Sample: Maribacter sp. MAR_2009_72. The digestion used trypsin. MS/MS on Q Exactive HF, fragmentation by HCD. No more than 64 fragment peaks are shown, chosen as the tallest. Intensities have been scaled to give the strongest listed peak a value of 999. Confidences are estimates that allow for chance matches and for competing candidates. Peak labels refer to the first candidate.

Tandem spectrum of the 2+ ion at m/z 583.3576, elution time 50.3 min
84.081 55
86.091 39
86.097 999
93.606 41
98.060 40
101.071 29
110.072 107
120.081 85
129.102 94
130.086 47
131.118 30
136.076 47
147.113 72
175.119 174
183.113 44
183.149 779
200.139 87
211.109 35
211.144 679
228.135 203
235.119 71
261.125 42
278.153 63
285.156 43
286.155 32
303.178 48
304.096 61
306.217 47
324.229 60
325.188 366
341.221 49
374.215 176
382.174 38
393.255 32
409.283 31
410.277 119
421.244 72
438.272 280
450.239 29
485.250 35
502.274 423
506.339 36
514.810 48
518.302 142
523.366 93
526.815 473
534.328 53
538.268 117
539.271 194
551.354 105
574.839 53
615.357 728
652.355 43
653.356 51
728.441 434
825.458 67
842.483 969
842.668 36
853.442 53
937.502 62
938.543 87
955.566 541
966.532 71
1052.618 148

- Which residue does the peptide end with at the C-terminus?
  The residue is arginine (R).

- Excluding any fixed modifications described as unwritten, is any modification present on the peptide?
  Negative.

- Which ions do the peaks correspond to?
  y1 +R (175.119); y2 +Q (303.178); y3 +A (374.215); y4 +Q (502.274); y5 +I (615.357); y6 +L (728.441); y7 +N (842.483); y8 +L (955.566); y9 +P (1052.618); y9++ (526.815); b2 +LP (211.144); b3 +L (324.229); b4 +N (438.272); b5 +L (551.354); y4-NH3 (485.250); y7-NH3 (825.458); y8-NH3 (938.543); y9-NH3++ (518.302); b3-H2O (306.217); b4-NH3 (421.244); b5-NH3 (534.328); a2 (183.149); a4 (410.277); precursor-NH3++ (574.839); int(LN-CO) (200.139); int(LN) (228.135); int(PLN) (325.188); int(LNL) (341.221); imm L/I (86.097); imm Q (101.071)

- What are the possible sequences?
  LPLNLIQAQR
Probability: 99%
Also possible: none

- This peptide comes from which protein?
  6-phosphogluconate dehydrogenase, decarboxylating (SAMN05192545_1063, A0ABY0U8N1, Maribacter dokdonensis), residues 434 to 443 (shared; other genes: 3).

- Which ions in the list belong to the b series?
  b2, b3, b4 and b5.

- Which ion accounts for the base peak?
  Peak at m/z 86.097, assigned imm L/I: the immonium ion of leucine or isoleucine.